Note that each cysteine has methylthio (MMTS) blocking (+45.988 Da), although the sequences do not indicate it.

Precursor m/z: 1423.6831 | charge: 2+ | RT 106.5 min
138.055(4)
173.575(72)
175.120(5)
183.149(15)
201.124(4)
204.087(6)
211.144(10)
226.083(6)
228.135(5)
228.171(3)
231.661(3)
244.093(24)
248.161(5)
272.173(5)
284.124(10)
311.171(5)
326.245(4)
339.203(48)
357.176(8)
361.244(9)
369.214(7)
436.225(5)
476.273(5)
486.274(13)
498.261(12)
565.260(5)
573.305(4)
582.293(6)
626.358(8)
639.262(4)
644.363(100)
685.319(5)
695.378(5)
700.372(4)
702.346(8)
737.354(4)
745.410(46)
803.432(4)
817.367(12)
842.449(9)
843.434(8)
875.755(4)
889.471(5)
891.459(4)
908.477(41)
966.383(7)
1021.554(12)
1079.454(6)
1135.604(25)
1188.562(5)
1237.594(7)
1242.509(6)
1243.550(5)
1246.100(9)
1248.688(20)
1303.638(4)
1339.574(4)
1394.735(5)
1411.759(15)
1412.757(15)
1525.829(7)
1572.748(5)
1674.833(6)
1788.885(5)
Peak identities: 248.161: y2 +TK | 361.244: y3 +L | 476.273: y4 +D | 644.363: y6 +PA | 745.410: y7 +T | 908.477: y8 +Y | 1021.554: y9 +I | 1135.604: y10 +N | 1248.688: y11 +L | 1411.759: y12 +Y | 1788.885: y15 +DCL | 244.093: b2 +EN | 357.176: b3 +I | 695.378: b6 +PLQ | 842.449: b7 +F | 626.358: y6-H2O | 891.459: y8-NH3 | 1394.735: y12-NH3 | 1188.562: y20-NH3++ | 226.083: b2-H2O | 436.225: b4-H2O | 183.149: int. IP-CO | 211.144: int. IP | 228.135: int. NI | 284.124: int. PAD | 339.203: int. PLQ | 486.274: int. PLQF | 498.261: int. PADLT | 573.305: int. PLQFS | 702.346: int. PLQFSE | 1412.757: y12 iso1
Proposed peptide: ENIPLQFSEDCLYLNIYTPADLTK [0.98]
Modifications: only the fixed ones
Formula: C128H196N28O41S2
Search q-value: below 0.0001
From protein: Carboxylesterase 1D (Ces1d, Q8VCT4)
Residues: 106-129
Neutral mass: 2845.352 Da

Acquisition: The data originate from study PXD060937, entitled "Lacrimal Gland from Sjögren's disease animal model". Species: Mus musculus. Recorded for this sample: material: lacrimal gland; strain: BALB/c; health: healthy control; time: 38 weeks of age; extract: urea lysate, S-Trap tryptic digest. Proteolytic enzyme: trypsin. Instrument: Orbitrap Fusion ETD; fragmentation: HCD.